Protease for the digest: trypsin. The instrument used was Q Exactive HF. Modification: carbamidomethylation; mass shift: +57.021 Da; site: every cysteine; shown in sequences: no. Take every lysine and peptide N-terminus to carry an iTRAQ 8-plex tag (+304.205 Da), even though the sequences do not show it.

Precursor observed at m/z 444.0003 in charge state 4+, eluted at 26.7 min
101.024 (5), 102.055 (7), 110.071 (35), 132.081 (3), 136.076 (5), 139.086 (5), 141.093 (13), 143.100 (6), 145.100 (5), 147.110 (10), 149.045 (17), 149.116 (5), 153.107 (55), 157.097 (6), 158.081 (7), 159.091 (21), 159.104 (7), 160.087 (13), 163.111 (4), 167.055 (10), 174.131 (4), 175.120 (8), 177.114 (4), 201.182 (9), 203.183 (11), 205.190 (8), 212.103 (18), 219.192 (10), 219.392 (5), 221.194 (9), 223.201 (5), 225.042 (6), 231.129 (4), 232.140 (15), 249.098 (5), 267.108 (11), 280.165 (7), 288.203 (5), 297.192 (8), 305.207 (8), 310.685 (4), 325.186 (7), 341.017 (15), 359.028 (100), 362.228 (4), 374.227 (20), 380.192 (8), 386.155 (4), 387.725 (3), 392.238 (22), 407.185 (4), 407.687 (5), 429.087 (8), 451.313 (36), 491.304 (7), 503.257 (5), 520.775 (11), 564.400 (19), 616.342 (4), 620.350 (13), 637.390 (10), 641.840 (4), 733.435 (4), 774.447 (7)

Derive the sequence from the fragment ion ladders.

The precursor at m/z 444.0003 with charge 4+ has a neutral mass of 1771.972 Da.

y series read C-terminus first; origin at water plus a proton (19.018):
y1 451.313: +432.295 = K(+304.21)
y2 637.390: +186.077 = W
y3 774.447: +137.057 = H
Whole peptide (MH+) minus the last y ion: 998.53 = residues left unassigned

b ladder, read from the N-terminal end, beginning with a proton (1.007):
b1 392.238: +391.231 = S with the terminal +304.21
b2 491.304: +99.066 = V
b3 620.350: +129.046 = E
b4 733.435: +113.085 = L/I

Across the two ladders, b 733.435 to the complement of y 774.447: 266.10 = a gap (could be E + H, in either order)

These steps get as far as SVEL[266.10]HWK, leaving the gaps open. Any L could be I.

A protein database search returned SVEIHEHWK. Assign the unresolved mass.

266.10: HE, 266.102 by calculation
Calculated mass 1771.983 Da; observed 1771.972 Da.

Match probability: 99%
Labelled peaks: 102.055: imm(E) | 110.071: imm(H) | 159.091: imm(W) | 305.207: cleaved tag | 310.685: y2-NH3++ | 387.725: y3++ | 392.238: b1 | 451.313: y1 | 491.304: b2 | 520.775: y5++ | 620.350: b3 | 637.390: y2 | 641.840: y7++ | 733.435: b4 | 774.447: y3